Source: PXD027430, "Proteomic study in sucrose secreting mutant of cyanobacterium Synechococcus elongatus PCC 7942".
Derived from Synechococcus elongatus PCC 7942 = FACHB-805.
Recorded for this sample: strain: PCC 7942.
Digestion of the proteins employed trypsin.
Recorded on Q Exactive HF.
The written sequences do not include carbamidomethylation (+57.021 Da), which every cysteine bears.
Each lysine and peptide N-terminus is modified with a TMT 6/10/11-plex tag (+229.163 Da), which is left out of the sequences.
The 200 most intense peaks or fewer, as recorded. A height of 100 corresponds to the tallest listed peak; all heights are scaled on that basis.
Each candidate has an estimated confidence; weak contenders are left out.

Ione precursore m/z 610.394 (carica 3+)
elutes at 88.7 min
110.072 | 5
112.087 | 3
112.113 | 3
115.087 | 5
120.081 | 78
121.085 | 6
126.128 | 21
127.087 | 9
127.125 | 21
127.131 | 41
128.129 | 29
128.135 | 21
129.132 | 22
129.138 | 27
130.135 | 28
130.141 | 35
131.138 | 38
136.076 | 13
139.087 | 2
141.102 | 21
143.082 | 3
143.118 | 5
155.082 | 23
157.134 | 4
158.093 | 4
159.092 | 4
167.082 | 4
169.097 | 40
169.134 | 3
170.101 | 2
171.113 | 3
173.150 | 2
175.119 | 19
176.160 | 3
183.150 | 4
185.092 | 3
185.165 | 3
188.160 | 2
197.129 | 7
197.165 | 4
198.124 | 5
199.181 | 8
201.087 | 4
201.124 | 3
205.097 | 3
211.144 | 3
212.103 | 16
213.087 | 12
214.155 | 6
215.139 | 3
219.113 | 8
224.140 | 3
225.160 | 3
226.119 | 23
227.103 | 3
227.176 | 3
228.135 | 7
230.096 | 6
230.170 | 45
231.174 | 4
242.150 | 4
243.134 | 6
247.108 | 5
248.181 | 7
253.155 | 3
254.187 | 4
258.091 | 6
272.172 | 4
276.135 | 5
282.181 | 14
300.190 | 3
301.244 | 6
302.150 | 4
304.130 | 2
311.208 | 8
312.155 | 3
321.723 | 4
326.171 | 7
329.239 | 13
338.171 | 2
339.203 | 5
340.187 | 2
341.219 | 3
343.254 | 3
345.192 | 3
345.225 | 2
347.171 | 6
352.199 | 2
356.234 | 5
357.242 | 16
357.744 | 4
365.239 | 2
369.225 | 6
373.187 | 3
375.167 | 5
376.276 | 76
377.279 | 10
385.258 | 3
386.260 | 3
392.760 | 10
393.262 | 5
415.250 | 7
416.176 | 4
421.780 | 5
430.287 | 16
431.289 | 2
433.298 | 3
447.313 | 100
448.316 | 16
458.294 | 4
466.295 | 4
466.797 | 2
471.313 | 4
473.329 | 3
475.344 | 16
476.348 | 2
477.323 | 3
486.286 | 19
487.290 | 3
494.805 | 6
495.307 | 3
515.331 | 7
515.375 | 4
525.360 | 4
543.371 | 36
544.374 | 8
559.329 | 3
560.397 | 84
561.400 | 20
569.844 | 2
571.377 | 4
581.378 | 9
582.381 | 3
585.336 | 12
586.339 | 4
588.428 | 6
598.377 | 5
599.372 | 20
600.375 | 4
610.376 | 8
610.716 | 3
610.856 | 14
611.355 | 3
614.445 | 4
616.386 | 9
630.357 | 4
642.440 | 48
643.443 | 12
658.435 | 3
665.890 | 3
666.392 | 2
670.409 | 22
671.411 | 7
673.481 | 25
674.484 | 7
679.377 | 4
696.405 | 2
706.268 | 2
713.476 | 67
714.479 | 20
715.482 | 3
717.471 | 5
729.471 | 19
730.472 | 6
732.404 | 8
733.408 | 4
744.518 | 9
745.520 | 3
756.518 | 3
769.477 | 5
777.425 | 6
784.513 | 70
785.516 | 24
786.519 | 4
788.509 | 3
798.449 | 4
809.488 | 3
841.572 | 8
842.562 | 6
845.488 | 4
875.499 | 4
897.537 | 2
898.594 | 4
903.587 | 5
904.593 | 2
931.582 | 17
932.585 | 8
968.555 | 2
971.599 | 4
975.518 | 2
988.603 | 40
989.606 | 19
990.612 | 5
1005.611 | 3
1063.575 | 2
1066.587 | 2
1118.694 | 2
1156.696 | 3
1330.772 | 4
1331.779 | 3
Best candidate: VTLVAAFGPAIIAK
Certainty: 0.99
Elemental formula: C82[13C]8H151N17[15N]2O20
Calculated monoisotopic mass: 1828.1592 Da
Backbone bonds with an ion: 13 of 13
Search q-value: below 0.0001
Fragment assignments:
376.276 y1 +K
447.313 y2 +A
560.397 y3 +I
673.481 y4 +I
744.518 y5 +A
841.572 y6 +P
898.594 y7 +G
329.239 b1 +V
430.287 b2 +T
543.371 b3 +L
642.440 b4 +V
713.476 b5 +A
784.513 b6 +A
931.582 b7 +F
988.603 b8 +G
1156.696 b10 +PA
525.360 b3-H2O
301.244 a1
515.375 a3
614.445 a4
756.518 a6
903.587 a7
115.087 int(AA-CO)
127.087 int(GP-CO)
141.102 int(PA-CO)
143.082 int(AA)
143.118 int(VA-CO)
155.082 int(GP)
169.097 int(PA)
171.113 int(VA)
197.129 int(TL-H2O)
199.181 int(II-CO)
205.097 int(FG)
215.139 int(TL)
219.113 int(AF)
226.119 int(GPA)
227.176 int(II)
242.150 int(VAA)
276.135 int(AFG)
282.181 int(PAI)
302.150 int(FGP)
339.203 int(GPAI)
347.171 int(AAFG)
373.187 int(AFGP)
120.081 Imm-F
230.170 tag ion
126.128 reporter ion
127.125 reporter ion
127.131 reporter ion
128.129 reporter ion
128.135 reporter ion
129.132 reporter ion
129.138 reporter ion
130.135 reporter ion
130.141 reporter ion
131.138 reporter ion
121.085 Imm-F M+1
170.101 int(PA) M+1
231.174 tag ion M+1
377.279 y1 M+1
431.289 b2 M+1
448.316 y2 M+1
544.374 b3 M+1
561.400 y3 M+1
643.443 b4 M+1
674.484 y4 M+1
714.479 b5 M+1
715.482 b5 M+2
745.520 y5 M+1
785.516 b6 M+1
786.519 b6 M+2
904.593 a7 M+1
932.585 b7 M+1
989.606 b8 M+1
990.612 b8 M+2